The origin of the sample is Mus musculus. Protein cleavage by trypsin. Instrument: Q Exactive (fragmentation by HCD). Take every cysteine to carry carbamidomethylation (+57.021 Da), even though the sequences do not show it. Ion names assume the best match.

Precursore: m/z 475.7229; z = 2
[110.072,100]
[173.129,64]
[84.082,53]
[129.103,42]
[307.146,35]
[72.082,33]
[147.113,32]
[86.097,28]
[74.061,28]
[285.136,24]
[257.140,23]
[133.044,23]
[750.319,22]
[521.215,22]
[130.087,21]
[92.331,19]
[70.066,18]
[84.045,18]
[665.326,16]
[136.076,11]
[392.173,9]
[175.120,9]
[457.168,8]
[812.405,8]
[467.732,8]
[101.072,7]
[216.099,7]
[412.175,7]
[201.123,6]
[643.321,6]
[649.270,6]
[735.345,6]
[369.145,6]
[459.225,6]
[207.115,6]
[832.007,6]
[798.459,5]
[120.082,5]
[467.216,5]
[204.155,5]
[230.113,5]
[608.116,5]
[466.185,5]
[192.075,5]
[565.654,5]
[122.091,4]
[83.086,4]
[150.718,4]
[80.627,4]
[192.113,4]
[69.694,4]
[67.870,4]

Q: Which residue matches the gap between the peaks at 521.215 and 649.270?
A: Spacing 128.055 -> glutamine (Q), residue mass 128.059.

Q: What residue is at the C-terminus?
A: The residue is arginine (R).

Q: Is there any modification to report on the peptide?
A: No reportable modification.

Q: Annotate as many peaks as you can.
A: a2 = 173.129 | immonium L/I = 86.097 | immonium T = 74.061 | immonium C(cam) = 133.044 | y6 = 750.319 | y4 = 521.215 | immonium E-H2O = 84.045 | y3 = 392.173 | y1 = 175.120 | immonium Q = 101.072 | b2 = 201.123 | y5 = 649.270 | precursor-NH3^2+ = 467.216

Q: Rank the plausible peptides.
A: SLTQECGR
Est. probability: 99%
Runners-up: -

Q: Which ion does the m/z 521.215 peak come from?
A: m/z 521.215 corresponds to y4, i.e. the last 4 residues (ECGR), charge 1+.

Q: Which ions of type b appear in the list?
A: b2.

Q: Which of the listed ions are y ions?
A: y1, y3, y4, y5 and y6.

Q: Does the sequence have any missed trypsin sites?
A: No, none.